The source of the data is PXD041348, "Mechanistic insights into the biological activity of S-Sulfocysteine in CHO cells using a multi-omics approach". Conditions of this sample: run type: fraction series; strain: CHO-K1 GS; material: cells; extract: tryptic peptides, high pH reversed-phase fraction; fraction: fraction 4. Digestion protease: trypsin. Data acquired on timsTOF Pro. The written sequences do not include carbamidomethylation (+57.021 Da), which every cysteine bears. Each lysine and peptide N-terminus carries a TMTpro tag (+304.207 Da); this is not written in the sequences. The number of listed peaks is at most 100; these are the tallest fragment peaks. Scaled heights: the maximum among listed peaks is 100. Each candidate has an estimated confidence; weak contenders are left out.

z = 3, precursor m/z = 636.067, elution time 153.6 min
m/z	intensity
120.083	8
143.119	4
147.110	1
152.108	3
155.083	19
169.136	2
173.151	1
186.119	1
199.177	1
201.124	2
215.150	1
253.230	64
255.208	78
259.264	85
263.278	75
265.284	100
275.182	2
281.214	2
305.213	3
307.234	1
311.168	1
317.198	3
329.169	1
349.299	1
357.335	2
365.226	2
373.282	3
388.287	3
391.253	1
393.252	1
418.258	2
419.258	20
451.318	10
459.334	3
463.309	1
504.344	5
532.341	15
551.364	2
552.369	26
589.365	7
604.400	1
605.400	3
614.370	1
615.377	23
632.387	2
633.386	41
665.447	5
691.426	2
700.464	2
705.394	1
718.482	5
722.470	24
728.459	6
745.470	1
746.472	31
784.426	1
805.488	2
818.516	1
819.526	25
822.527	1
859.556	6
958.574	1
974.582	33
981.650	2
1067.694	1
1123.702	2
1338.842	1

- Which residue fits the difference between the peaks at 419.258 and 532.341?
  The spacing of 113.083 matches leucine or isoleucine (L/I), whose residue mass is 113.084.

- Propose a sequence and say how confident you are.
  NLTLIDLPGITK (prob. 0.99)

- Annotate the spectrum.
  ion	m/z
whole tag	305.213
b1	419.258
y1	451.318
a2	504.344
b2	532.341
y2	552.369
a3	605.400
b3-H2O	615.377
b3	633.386
y3	665.447
a4	718.482
y4	722.470
b4-H2O	728.459
b4	746.472
y5	819.526
b5	859.556
b6	974.582

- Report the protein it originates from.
  dynamin GTPase (I79_005867, G3H6B2), residues 85 to 96 (not unique: other genes encoding it, 4).

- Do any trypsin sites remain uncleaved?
  Missed cleavages: none.